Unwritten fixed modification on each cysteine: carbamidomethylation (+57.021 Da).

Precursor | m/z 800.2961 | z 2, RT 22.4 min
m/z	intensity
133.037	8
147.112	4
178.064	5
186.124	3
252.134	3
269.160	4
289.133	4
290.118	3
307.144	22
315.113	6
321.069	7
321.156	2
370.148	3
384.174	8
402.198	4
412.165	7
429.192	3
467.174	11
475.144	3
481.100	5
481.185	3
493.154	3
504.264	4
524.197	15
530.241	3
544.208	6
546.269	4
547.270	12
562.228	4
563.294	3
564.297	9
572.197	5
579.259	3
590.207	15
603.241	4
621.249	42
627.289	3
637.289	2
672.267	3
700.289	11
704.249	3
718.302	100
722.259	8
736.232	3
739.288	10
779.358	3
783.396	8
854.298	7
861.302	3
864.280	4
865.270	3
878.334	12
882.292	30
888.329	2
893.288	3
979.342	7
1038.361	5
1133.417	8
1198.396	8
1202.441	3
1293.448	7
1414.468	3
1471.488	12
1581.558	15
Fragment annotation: 147.112: y1 +K; 307.144: y2 +C; 467.174: y3 +C; 524.197: y4 +G; 621.249: y5 +P; 718.302: y6 +P; 878.334: y7 +C; 1038.361: y8 +C; 1198.396: y9 +C; 1414.468: y11 +SE; 1471.488: y12 +G; 186.124: b2 +KG; 402.198: b4 +SE; 562.228: b5 +C; 722.259: b6 +C; 882.292: b7 +C; 979.342: b8 +P; 1133.417: b10 +PG; 1293.448: b11 +C; 289.133: y2-18; 290.118: y2-17; 861.302: y7-17; 704.249: b6-18; 864.280: b7-18; 865.270: b7-17; 854.298: a7; 252.134: internal PPG; 315.113: internal PGC; 321.069: internal CC; 412.165: internal CPPG; 475.144: internal PGCC; 481.100: internal CCC; 572.197: internal PPGCC
Peptide: KGSECCCPPGCCK, confident
Modified residues: only the fixed ones
Molecular formula: C59H98N20O22S5
Theoretical neutral mass: 1598.5768 Da
Precursor error: +0.5 ppm
Share of listed intensity explained: 69%
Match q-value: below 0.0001
Neutral mass: 1598.578 Da
Order not shown by the fragments: S3-E4

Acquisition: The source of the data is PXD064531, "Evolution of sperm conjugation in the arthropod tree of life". Digested with trypsin. Instrument of acquisition: Orbitrap Fusion Lumos.